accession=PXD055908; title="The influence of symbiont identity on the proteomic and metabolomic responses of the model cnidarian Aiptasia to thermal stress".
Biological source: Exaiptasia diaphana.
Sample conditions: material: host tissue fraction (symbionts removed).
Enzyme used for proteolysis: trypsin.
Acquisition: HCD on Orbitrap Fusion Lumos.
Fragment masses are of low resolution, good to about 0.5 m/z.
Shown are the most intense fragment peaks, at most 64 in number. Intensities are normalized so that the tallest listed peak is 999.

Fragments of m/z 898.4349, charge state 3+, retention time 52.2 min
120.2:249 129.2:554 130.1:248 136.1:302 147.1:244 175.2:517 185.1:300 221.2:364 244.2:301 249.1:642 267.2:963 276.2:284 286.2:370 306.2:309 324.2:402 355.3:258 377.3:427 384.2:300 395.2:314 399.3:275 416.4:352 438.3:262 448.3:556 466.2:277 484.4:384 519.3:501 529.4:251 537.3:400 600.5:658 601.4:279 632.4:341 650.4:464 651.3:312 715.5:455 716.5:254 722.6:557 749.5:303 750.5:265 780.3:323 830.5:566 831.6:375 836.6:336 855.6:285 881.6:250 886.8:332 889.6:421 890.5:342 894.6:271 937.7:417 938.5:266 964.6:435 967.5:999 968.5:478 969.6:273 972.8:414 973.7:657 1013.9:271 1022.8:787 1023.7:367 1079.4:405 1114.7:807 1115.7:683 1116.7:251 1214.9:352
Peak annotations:
ion	m/z
y1 +R	175.2
y3 +QI	416.4
y4 +I	529.4
y5 +A	600.5
y6 +D	715.5
y7 +D	830.5
y8 +H	967.5
y8 2+	484.4
y12 2+	722.6
y13 2+ +D	780.3
y14 2+ +I	836.6
y16 2+ +SD	937.7
y17 2+ +A	972.8
y18 2+ +V	1022.8
y19 2+ +L	1079.4
b2 +EH	267.2
b3 +G	324.2
b4 +A	395.2
b5 +A	466.2
b6 +A	537.3
b7 +L	650.4
b8 +V	749.5
y3-NH3	399.3
b3-H2O	306.2
b4-H2O	377.3
b5-H2O	448.3
b6-H2O	519.3
b7-H2O	632.4
a5	438.3
y24 3+ or b17-NH3 2+	855.6
y9 or y20 2+	1114.7
Imm-F	120.2
y5 isotope	601.4
y6 isotope	716.5
y7 isotope	831.6
y8 isotope	968.5
Interpretation: EHGAAALVASDIDSNQFHDDAIQIR (very strong, 99%)
Modifications: none
Formula: C114H177N35O41
Theoretical neutral mass: 2692.2841 Da
Error: -0.5 ppm
Bonds covered: 18 of 24
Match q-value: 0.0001
Organism: Exaiptasia diaphana